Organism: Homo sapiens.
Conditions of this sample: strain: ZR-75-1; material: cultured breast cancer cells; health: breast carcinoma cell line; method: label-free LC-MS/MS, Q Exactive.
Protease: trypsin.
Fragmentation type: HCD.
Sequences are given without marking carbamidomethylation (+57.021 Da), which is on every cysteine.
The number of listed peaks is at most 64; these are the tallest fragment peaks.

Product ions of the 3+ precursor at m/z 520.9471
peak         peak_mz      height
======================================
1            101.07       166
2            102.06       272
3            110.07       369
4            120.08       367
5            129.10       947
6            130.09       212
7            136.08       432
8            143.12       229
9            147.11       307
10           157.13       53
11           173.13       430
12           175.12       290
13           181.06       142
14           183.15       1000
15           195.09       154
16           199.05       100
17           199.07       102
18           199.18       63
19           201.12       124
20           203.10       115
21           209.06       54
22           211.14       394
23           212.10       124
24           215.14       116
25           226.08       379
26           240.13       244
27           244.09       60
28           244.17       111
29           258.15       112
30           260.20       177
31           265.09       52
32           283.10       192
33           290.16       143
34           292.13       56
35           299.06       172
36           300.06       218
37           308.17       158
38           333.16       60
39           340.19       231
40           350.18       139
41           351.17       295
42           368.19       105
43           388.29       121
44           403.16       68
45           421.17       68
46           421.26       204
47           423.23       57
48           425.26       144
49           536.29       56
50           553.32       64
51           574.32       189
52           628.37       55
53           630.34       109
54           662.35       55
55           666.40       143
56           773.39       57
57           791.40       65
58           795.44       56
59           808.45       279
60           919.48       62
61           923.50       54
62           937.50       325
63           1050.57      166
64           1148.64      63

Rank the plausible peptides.
ENGLPLEYQEKLK (99%)

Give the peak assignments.
101.07: imm Q
102.06: a1
129.10: y1-H2O
130.09: y1-NH3
136.08: imm Y
147.11: y1
226.08: b2-H2O
244.09: b2
260.20: y2
283.10: b3-H2O
340.19: internal PLE
388.29: y3
403.16: internal EYQ-H2O
421.17: internal EYQ
574.32: y9²⁺
628.37: y5-NH3
808.45: y6
919.48: y7-H2O
937.50: y7
1050.57: y8

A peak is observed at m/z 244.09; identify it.
The identity of the m/z 244.09 peak is b2: the first 2 residues (EN), charge 1+.

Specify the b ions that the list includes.
b2.

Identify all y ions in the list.
y1, y2, y3, y6, y7, y8 and y9.